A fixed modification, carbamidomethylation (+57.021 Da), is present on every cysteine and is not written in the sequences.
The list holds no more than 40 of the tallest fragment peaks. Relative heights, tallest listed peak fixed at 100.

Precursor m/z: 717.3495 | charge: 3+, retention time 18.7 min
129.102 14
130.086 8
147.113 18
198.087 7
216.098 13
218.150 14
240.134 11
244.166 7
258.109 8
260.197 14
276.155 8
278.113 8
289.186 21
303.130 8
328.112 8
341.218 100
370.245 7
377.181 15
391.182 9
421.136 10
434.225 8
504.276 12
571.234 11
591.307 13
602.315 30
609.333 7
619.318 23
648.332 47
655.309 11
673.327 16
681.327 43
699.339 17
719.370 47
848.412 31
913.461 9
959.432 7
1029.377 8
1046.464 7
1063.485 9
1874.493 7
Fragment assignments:
m/z 129.102: y1-18
m/z 130.086: y1-17
m/z 147.113: y1
m/z 198.087: int. ASG-18
m/z 216.098: int. ASG
m/z 218.150: y2
m/z 240.134: b2-17
m/z 258.109: int. EAG
m/z 289.186: y3
m/z 303.130: int. SSQ
m/z 370.245: b3
m/z 504.276: y5
m/z 591.307: y6
m/z 609.333: b5-18
m/z 648.332: y7
m/z 719.370: y8
m/z 848.412: y9
m/z 913.461: b9
m/z 959.432: y10-17
m/z 1046.464: y11-17
Peptide matches:
1. QKLEQASGASSSQEAGSSQAAK (firm)
Theoretical neutral mass: 2149.0247 Da
Error: +0.9 ppm
Intensity explained: 46%
Measured neutral mass: 2149.027 Da
Order taken from the database: Q1-L3, E4-A9, S10-Q13, S18-Q19

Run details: The material is from Homo sapiens. Sample details: clinical group: histologically normal; time: adult; material: B cells; extract: basic reversed-phase peptide fractionation; method: basic reversed-phase fractionation, LTQ Orbitrap Elite; fraction: 11. The proteins had been digested by trypsin. For these spectra the fragmentation method was HCD.